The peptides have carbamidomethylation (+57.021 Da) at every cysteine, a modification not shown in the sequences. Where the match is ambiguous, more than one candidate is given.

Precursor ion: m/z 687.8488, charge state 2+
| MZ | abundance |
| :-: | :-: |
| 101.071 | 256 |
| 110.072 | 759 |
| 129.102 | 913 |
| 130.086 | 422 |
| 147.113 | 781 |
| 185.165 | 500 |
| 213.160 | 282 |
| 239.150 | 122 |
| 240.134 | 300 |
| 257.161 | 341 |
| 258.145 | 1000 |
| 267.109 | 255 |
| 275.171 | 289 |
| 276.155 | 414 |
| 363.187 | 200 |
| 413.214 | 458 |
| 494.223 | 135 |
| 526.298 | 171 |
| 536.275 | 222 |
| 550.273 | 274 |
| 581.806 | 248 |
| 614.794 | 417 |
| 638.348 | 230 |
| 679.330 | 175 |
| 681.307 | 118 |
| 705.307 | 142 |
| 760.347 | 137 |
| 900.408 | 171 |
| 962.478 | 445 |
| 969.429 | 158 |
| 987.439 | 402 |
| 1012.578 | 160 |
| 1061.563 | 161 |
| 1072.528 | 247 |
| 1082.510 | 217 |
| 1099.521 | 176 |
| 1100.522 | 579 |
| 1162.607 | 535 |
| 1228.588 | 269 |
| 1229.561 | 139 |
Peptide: KEPDDIWKSEK
Estimated probability: 90%
Calculated mass: 1373.6827 Da
Intensity explained: 47%
Cleavages seen: 4 of 10
Observed mass: 1373.683 Da
Identified fragments: y1 (147.113), y2 (276.155), y3 (363.187), b2 (258.145), b9^2 (550.273), b10 (1228.588), b10^2 (614.794), y1-H2O (129.102), y1-NH3 (130.086), y9-NH3 (1100.522), y10-NH3 (1229.561), b2-H2O (240.134), b6-NH3 (681.307), b9-NH3 (1082.510), precursor-NH3^2 (679.330)

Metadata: Protein digestion was performed with trypsin. Instrument of acquisition: Q Exactive HF-X.